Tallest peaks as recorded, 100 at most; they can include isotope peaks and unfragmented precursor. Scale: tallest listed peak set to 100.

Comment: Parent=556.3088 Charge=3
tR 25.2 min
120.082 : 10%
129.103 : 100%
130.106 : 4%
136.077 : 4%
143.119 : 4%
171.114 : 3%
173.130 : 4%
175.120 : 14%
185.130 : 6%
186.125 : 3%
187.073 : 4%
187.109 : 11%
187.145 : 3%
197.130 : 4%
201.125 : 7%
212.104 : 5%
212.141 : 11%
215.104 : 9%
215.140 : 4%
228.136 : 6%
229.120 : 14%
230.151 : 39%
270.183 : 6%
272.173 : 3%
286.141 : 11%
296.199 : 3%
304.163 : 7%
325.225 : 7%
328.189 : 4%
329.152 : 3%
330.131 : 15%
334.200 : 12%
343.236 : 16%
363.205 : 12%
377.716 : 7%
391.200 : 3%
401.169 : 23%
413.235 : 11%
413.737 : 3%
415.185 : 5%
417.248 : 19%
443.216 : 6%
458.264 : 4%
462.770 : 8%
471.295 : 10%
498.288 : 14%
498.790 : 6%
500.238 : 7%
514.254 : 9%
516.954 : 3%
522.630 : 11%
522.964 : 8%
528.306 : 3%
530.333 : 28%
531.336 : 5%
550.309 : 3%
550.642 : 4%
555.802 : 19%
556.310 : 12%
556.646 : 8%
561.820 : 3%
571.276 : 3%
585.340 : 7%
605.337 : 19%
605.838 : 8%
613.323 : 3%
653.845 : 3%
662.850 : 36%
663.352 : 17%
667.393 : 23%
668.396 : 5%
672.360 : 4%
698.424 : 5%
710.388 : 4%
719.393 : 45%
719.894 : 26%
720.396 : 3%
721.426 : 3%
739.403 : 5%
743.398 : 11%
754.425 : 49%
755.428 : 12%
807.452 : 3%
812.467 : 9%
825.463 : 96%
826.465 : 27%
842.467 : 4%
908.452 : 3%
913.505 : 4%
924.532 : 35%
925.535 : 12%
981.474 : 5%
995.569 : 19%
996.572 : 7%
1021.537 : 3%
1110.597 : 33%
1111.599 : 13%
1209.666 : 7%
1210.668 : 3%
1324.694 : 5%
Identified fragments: 175.120: y1 +R; 304.163: y2 +E; 417.248: y3 +I; 530.333: y4 +L; 667.393: y5 +H; 334.200: y5²⁺; 754.425: y6 +S; 377.716: y6²⁺; 825.463: y7 +A; 413.235: y7²⁺; 924.532: y8 +V; 462.770: y8²⁺; 995.569: y9 +A; 498.288: y9²⁺; 1110.597: y10 +D; 1209.666: y11 +V; 605.337: y11²⁺; 1324.694: y12 +D; 662.850: y12²⁺; 719.393: y13²⁺ +I; 522.630: y14³⁺ +K; 230.151: b2 +TK; 343.236: b3 +I; 458.264: b4 +D; 672.360: b6 +VD; 743.398: b7 +A; 842.467: b8 +V; 913.505: b9 +A; 807.452: y7-H2O; 653.845: y12-H2O²⁺; 710.388: y13-H2O²⁺; 212.141: b2-H2O; 325.225: b3-H2O; 550.309: precursor-H2O³⁺; 550.642: precursor-NH3³⁺; 556.310: precursor³⁺; 143.119: AV-CO internal; 171.114: AV internal; 187.073: DA internal; 187.109: DV-CO internal; 201.125: ID-CO internal; 215.104: DV internal; 229.120: ID internal; 286.141: VDA internal; 328.189: IDV internal; 330.131: DVD internal; 401.169: DVDA internal; 443.216: IDVD internal; 413.737: y7²⁺+i; 498.790: y9²⁺+i; 522.964: y14³⁺+i; 531.336: y4+i; 556.646: precursor³⁺+i; 605.838: y11²⁺+i; 663.352: y12²⁺+i; 668.396: y5+i; 719.894: y13²⁺+i; 720.396: y13²⁺+2i; 755.428: y6+i; 826.465: y7+i; 925.535: y8+i; 996.572: y9+i; 1111.599: y10+i; 1210.668: y11+i
Proposed peptide: TKIDVDAVASHLIER, probability 99%
Molecular formula: C72H123N21O24 | Backbone bonds with an ion: 14 of 14 | Measured neutral mass: 1665.905 Da

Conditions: Biological source: Candidatus Kuenenia stuttgartensis. Sample details: run type: fraction series; strain: CSTR1; material: cell extract; extract: size exclusion fraction F3 (0.5 mL); fraction: F3. Peptides were generated by digestion with trypsin. For these measurements the instrument was Orbitrap Fusion and fragmentation was done by HCD.